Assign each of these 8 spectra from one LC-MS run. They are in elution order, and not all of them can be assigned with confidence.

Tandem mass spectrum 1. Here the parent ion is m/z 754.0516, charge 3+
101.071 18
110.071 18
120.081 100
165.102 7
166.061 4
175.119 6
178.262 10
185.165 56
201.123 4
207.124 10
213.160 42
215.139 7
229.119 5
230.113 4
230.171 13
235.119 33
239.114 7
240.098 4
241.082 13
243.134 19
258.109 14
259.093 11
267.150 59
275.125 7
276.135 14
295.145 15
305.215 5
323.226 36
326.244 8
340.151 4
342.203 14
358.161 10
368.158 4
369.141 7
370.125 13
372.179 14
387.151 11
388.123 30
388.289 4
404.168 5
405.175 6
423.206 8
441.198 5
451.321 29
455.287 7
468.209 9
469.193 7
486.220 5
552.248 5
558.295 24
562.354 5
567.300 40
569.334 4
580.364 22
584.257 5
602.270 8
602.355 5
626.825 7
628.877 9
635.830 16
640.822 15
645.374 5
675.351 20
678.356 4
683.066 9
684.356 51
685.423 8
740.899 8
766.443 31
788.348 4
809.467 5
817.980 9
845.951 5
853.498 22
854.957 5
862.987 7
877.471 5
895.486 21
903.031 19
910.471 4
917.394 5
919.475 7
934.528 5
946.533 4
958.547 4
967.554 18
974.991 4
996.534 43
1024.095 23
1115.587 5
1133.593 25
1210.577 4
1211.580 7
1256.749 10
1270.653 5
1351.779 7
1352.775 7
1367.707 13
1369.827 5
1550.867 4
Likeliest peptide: FFQEEVIPHHTEWEK[TMTpro], almost certain, 99%
Theoretical neutral mass: 2259.1285 Da
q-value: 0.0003
Protein's organism: Mus musculus
Stretches of unproven order: E5-V6
Ion assignments: 451.32 y1 | 580.36 y2 | 766.44 y3 | 895.49 y4 | 996.53 y5 | 1133.59 y6 | 567.30 y6++ | 1270.65 y7 | 635.83 y7++ | 1367.71 y8 | 684.36 y8++ | 740.90 y9++ | 854.96 y11++ | 919.48 y12++ | 295.15 b2 | 423.21 b3 | 552.25 b4 | 562.35 y2-H2O | 877.47 y4-H2O | 1115.59 y6-H2O | 558.30 y6-H2O++ | 626.83 y7-H2O++ | 675.35 y8-H2O++ | 845.95 y11-H2O++ | 910.47 y12-H2O++ | 974.99 y13-NH3++ | 267.15 a2 | 185.17 internal-VI-CO | 201.12 internal-EV-CO | 207.12 internal-PH-CO | 213.16 internal-VI | 229.12 internal-EV | 230.11 internal-QE-CO | 235.12 internal-PH | 239.11 internal-HT | 240.10 internal-QE-H2O | 241.08 internal-EE-H2O | 258.11 internal-QE | 259.09 internal-EE | 275.13 internal-HH | 276.14 internal-FQ | 340.15 internal-EEV-H2O | 342.20 internal-EVI | 358.16 internal-EEV | 368.16 internal-HTE | 369.14 internal-QEE-H2O | 372.18 internal-PHH | 387.15 internal-QEE | 405.18 internal-FQE | 486.22 internal-QEEV | 602.27 internal-PHHTE | 788.35 internal-PHHTEW | 101.07 Q immonium | 110.07 H immonium | 120.08 F immonium | 305.22 whole tag

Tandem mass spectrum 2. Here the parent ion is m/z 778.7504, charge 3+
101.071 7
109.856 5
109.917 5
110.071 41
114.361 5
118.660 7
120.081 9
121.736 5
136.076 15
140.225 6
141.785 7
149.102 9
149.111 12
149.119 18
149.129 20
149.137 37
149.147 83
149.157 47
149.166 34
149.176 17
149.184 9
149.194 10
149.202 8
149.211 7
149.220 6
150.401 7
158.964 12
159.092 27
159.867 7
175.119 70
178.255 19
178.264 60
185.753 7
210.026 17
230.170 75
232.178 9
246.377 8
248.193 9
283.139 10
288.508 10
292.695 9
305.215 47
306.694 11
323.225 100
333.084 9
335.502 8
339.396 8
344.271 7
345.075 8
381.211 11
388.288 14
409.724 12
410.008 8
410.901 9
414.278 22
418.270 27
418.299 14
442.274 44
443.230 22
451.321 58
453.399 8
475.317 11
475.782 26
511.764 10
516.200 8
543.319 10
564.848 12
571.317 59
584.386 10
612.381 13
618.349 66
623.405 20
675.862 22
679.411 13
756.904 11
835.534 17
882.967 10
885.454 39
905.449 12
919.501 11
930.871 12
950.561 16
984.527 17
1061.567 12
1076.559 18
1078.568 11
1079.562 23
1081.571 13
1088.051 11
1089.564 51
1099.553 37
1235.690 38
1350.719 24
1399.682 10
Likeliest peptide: [TMTpro]-HEWQVN[Deamidated]GLDDIK[TMTpro]DR, highly likely, 90%
Theoretical neutral mass: 2333.2261 Da
Protein's organism: Mus musculus
Stretches of unproven order: W3-Q4, G7-D9, I11-D13
Ion assignments: 175.12 y1 | 835.53 y4 | 418.27 y4++ | 950.56 y5 | 475.78 y5++ | 1235.69 y8 | 618.35 y8++ | 1350.72 y9 | 675.86 y9++ | 442.27 b1 | 571.32 b2 | 885.45 b4 | 443.23 b4++ | 984.53 b5 | 1099.55 b6 | 414.28 a1 | 543.32 a2 | 101.07 Q immonium | 110.07 H immonium | 159.09 W immonium | 305.22 whole tag

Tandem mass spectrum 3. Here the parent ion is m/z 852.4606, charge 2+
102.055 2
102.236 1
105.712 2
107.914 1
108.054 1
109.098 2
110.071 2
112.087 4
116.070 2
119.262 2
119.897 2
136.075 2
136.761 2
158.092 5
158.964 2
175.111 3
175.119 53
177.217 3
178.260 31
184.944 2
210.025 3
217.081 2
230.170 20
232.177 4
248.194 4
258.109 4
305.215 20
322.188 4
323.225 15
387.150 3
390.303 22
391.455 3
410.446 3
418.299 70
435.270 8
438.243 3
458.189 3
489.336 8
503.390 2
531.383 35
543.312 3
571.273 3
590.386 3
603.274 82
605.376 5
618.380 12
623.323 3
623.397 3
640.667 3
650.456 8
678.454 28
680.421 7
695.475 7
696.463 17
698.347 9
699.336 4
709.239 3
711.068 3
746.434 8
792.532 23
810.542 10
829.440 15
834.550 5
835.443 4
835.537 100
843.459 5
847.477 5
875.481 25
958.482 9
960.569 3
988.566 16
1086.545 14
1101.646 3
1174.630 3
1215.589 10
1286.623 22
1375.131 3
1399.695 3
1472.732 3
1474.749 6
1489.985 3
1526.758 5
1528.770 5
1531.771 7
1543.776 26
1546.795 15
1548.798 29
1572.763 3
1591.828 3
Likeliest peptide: [TMTpro]-LAEQELIET[Dehydrated]SER, less likely, 30%; else [TMTpro]-LAEQELIE[Dehydrated]TSER, less likely, 20%; else [TMTpro]-LAEQELIETSE[Dehydrated]R, less likely, 20%; else [TMTpro]-LAEQELIETS[Dehydrated]ER, less likely, 20%
Ion assignments under the best match: 175.12 y1 | 603.27 y5 | 829.44 y7 | 958.48 y8 | 1086.55 y9 | 1215.59 y10 | 1286.62 y11 | 418.30 b1 | 489.34 b2 | 618.38 b3 | 746.43 b4 | 875.48 b5 | 988.57 b6 | 1101.65 b7 | 158.09 y1-NH3 | 698.35 y6-H2O | 699.34 y6-NH3 | 390.30 a1 | 590.39 a3 | 960.57 a6 | 843.46 precursor-H2O++ | 217.08 internal-SE | 258.11 internal-EQ | 387.15 internal-EQE | 458.19 internal-AEQE | 102.06 E immonium | 112.09 R-NH3 immonium | 305.22 whole tag

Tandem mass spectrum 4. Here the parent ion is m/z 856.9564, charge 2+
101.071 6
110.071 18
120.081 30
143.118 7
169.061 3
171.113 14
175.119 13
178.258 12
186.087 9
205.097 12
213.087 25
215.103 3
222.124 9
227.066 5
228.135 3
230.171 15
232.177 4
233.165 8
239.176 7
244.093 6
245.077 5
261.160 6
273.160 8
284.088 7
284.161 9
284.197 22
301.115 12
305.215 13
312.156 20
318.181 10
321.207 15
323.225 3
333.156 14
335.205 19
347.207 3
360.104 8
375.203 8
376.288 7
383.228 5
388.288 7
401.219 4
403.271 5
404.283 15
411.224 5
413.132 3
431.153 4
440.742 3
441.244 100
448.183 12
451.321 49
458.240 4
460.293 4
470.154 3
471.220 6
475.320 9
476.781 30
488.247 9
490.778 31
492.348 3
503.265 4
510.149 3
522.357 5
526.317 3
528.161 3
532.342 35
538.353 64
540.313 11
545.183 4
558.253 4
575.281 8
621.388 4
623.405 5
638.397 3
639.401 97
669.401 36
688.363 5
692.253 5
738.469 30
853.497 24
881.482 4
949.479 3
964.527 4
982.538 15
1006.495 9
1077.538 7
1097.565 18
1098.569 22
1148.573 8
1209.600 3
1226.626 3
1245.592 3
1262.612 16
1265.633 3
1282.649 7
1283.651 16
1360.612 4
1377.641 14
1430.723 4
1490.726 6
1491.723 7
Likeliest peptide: IGIFGQDEDVTSK[TMTpro], almost certain, 99%
Theoretical neutral mass: 1711.8953 Da
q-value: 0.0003
Protein's organism: Mus musculus
Stretches of unproven order: I1-G2, G5-Q6
Ion assignments: 451.32 y1 | 538.35 y2 | 639.40 y3 | 738.47 y4 | 853.50 y5 | 982.54 y6 | 1097.57 y7 | 1282.65 y9 | 171.11 b2 | 284.20 b3 | 621.39 y3-H2O | 964.53 y6-H2O | 143.12 a2 | 301.12 internal-GQD | 318.18 internal-GIF | 333.16 internal-FGQ | 360.10 internal-DED | 375.20 internal-GIFG | 448.18 internal-FGQD | 101.07 Q immonium | 120.08 F immonium | 305.22 whole tag | 1098.57 y7 13C

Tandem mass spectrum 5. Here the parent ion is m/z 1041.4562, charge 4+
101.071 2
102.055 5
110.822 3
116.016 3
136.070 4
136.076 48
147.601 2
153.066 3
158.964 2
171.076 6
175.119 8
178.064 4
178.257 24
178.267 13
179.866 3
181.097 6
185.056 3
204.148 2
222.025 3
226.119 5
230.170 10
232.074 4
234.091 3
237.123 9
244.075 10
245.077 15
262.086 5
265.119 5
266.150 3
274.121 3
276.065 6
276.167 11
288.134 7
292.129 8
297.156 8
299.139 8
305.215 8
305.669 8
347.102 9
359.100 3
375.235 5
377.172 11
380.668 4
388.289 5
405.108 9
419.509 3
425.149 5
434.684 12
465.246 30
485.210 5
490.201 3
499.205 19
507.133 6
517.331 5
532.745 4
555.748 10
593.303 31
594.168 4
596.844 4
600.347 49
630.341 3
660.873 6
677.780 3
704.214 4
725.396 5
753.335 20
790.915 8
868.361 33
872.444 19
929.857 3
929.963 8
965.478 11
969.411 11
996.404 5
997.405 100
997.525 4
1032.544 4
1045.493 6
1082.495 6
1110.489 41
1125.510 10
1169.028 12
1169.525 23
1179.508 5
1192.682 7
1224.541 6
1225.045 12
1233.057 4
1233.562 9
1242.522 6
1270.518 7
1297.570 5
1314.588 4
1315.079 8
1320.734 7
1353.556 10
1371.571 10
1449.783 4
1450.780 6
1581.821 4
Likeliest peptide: [TMTpro]-C[Carbamidomethyl]QC[Carbamidomethyl]DELC[Carbamidomethyl]TYYQSC[Carbamidomethyl]C[Carbamidomethyl]ADYMEQC[Carbamidomethyl]K[TMTpro]PQVTR at M+1, almost certain, 99%
Theoretical neutral mass: 4160.7784 Da
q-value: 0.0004
Protein's organism: Mus musculus
Stretches of unproven order: C21-K22, P23-Q24
Ion assignments: 175.12 y1 | 276.17 y2 | 375.24 y3 | 600.35 y5 | 1192.68 y7 | 596.84 y7++ | 1320.73 y8 | 660.87 y8++ | 1449.78 y9 | 725.40 y9++ | 790.92 y10++ | 872.44 y11++ | 929.96 y12++ | 965.48 y13++ | 1045.49 y14++ | 1125.51 y15++ | 1169.03 y16++ | 1233.06 y17++ | 1314.59 y18++ | 465.25 b1 | 593.30 b2 | 753.34 b3 | 868.36 b4 | 997.41 b5 | 1110.49 b6 | 1270.52 b7 | 1371.57 b8 | 1224.54 y17-NH3++ | 1353.56 b8-H2O | 969.41 a5 | 1082.50 a6 | 1242.52 a7 | 226.12 internal-PQ | 232.07 internal-C[Carbamidomethyl]A | 234.09 internal-C[Carbamidomethyl]T-CO | 237.12 internal-TY-CO | 244.08 internal-C[Carbamidomethyl]T-H2O | 245.08 internal-DE | 262.09 internal-C[Carbamidomethyl]T | 265.12 internal-TY | 274.12 internal-LC[Carbamidomethyl] | 276.07 internal-C[Carbamidomethyl]D | 292.13 internal-YQ | 347.10 internal-C[Carbamidomethyl]AD | 405.11 internal-C[Carbamidomethyl]DE | 425.15 internal-C[Carbamidomethyl]TY | 507.13 internal-C[Carbamidomethyl]C[Carbamidomethyl]AD | 101.07 Q immonium | 102.06 E immonium | 136.08 Y immonium | 305.22 whole tag | 1169.53 y16++ 13C | 1225.05 y17-NH3++ 13C | 1233.56 y17++ 13C | 1315.08 y18++ 13C | 1450.78 y9 13C

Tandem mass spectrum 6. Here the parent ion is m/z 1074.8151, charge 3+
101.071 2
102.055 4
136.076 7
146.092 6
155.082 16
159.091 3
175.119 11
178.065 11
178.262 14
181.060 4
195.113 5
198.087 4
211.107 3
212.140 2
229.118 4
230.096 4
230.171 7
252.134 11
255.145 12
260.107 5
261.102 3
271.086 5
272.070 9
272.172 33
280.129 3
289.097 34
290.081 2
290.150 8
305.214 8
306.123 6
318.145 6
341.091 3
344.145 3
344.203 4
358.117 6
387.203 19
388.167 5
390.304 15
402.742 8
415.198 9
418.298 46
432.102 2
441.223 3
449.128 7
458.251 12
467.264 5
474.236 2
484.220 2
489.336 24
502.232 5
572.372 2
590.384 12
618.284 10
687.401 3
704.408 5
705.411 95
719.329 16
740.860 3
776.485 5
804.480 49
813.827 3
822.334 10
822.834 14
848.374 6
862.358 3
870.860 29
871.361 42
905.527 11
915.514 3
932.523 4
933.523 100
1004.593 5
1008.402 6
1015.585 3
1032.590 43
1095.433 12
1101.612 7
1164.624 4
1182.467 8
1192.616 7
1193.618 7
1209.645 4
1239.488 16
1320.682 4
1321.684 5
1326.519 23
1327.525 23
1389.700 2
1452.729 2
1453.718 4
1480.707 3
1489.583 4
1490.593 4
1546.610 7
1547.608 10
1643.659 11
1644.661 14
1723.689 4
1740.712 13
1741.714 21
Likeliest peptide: [TMTpro]-IATDVEVC[Carbamidomethyl]QC[Carbamidomethyl]PPGYSGSSC[Carbamidomethyl]ETC[Carbamidomethyl]WPR at M+2, almost certain, 99%
Theoretical neutral mass: 3219.4054 Da
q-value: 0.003
Protein's organism: Mus musculus
Stretches of unproven order: none
Ion assignments: 175.12 y1 | 272.17 y2 | 458.25 y3 | 618.28 y4 | 719.33 y5 | 848.37 y6 | 1008.40 y7 | 1095.43 y8 | 1182.47 y9 | 1239.49 y10 | 1326.52 y11 | 1489.58 y12 | 1546.61 y13 | 1643.66 y14 | 822.33 y14++ | 1740.71 y15 | 870.86 y15++ | 418.30 b1 | 489.34 b2 | 590.38 b3 | 705.41 b4 | 804.48 b5 | 933.52 b6 | 1032.59 b7 | 1192.62 b8 | 1320.68 b9 | 1480.71 b10 | 255.15 y2-NH3 | 441.22 y3-NH3 | 813.83 y14-NH3++ | 1723.69 y15-NH3 | 572.37 b3-H2O | 687.40 b4-H2O | 915.51 b6-H2O | 390.30 a1 | 776.49 a5 | 905.53 a6 | 1004.59 a7 | 1164.62 a8 | 155.08 internal-PG | 195.11 internal-PP | 211.11 internal-VE-H2O | 229.12 internal-VE | 252.13 internal-PPG | 260.11 internal-VC[Carbamidomethyl] | 261.10 internal-C[Carbamidomethyl]Q-CO | 272.07 internal-C[Carbamidomethyl]E-H2O | 289.10 internal-C[Carbamidomethyl]Q | 290.08 internal-C[Carbamidomethyl]E | 318.15 internal-PGY | 344.15 internal-DVE | 388.17 internal-VC[Carbamidomethyl]Q | 415.20 internal-PPGY | 449.13 internal-C[Carbamidomethyl]QC[Carbamidomethyl] | 502.23 internal-PPGYS | 101.07 Q immonium | 102.06 E immonium | 136.08 Y immonium | 159.09 W immonium | 305.21 whole tag | 822.83 y14++ 13C | 871.36 y15++ 13C | 1193.62 b8 13C | 1321.68 b9 13C | 1327.53 y11 13C | 1490.59 y12 13C | 1547.61 y13 13C | 1644.66 y14 13C | 1741.71 y15 13C

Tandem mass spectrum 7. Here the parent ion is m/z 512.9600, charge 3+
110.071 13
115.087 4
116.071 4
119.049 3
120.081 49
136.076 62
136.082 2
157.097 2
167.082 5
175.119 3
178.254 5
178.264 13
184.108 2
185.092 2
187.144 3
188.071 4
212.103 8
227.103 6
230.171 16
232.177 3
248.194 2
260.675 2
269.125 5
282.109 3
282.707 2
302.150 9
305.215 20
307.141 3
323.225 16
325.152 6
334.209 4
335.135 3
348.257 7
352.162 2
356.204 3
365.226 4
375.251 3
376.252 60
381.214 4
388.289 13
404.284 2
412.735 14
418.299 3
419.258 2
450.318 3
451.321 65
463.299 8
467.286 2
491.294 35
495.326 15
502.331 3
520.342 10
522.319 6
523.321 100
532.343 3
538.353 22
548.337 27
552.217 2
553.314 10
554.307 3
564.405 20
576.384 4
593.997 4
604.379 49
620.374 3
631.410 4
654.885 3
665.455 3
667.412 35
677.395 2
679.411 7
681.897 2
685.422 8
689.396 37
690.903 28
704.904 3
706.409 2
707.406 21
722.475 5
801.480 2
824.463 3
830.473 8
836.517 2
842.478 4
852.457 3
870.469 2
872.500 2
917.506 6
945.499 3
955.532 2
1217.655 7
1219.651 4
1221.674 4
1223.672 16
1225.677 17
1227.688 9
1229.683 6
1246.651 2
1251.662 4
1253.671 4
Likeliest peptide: [TMTpro]-AFPSYFS[Dehydrated]K[TMTpro], highly likely, 90%
Theoretical neutral mass: 1535.8633 Da
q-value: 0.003
Protein's organism: Mus musculus
Stretches of unproven order: none
Ion assignments: 451.32 y1 | 520.34 y2 | 260.68 y2++ | 667.41 y3 | 334.21 y3++ | 830.47 y4 | 917.51 y5 | 376.25 b1 | 523.32 b2 | 620.37 b3 | 707.41 b4 | 870.47 b5 | 502.33 y2-H2O | 689.40 b4-H2O | 852.46 b5-H2O | 348.26 a1 | 495.33 a2 | 679.41 a4 | 842.48 a5 | 157.10 internal-PS-CO | 167.08 internal-PS-H2O | 185.09 internal-PS | 120.08 F immonium | 136.08 Y immonium | 305.22 whole tag

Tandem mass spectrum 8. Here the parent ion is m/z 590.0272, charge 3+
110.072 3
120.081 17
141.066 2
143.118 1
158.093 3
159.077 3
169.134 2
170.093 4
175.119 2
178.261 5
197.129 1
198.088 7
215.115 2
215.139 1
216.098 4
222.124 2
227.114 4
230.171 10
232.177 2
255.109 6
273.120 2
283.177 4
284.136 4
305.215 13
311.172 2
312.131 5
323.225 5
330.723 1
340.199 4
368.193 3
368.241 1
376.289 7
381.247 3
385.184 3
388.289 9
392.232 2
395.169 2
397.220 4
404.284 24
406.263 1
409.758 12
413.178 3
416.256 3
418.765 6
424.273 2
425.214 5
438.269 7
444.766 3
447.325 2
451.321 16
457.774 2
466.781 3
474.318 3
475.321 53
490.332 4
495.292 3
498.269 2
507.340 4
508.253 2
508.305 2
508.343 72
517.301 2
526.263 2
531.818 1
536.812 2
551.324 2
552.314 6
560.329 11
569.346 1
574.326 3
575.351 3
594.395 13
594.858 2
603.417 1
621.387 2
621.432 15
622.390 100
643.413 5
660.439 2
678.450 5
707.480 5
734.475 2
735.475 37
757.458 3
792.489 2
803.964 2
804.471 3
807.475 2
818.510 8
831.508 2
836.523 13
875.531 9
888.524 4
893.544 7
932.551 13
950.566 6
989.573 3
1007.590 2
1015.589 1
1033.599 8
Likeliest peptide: [TMTpro]-VAFITGGGT[Dehydrated]GLGK[TMTpro], more likely than not, 65%; else [TMTpro]-VAFIT[Dehydrated]GGGTGLGK[TMTpro], less likely, 20%
Protein's organism: Mus musculus
Ion assignments under the best match: 451.32 y1 | 508.34 y2 | 621.43 y3 | 678.45 y4 | 381.25 y5++ | 818.51 y6 | 409.76 y6++ | 875.53 y7 | 438.27 y7++ | 932.55 y8 | 466.78 y8++ | 1033.60 y9 | 517.30 y9++ | 404.28 b1 | 475.32 b2 | 622.39 b3 | 735.48 b4 | 836.52 b5 | 893.54 b6 | 950.57 b7 | 1007.59 b8 | 490.33 y2-H2O | 603.42 y3-H2O | 660.44 y4-H2O | 457.77 y8-H2O++ | 1015.59 y9-H2O | 989.57 b8-H2O | 376.29 a1 | 447.33 a2 | 594.40 a3 | 707.48 a4 | 141.07 internal-GT[Dehydrated] | 159.08 internal-TG | 197.13 internal-IT-H2O | 198.09 internal-GGT[Dehydrated] | 215.14 internal-IT | 216.10 internal-TGG | 255.11 internal-GGGT[Dehydrated] | 273.12 internal-TGGG | 311.17 internal-GT[Dehydrated]GL | 120.08 F immonium | 305.22 whole tag

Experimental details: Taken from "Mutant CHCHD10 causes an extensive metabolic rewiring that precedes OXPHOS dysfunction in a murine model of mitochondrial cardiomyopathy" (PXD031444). Species: Mus musculus. The sample: material: heart. The peptides come from proteins digested with trypsin. These are HCD spectra acquired on Orbitrap Fusion Lumos.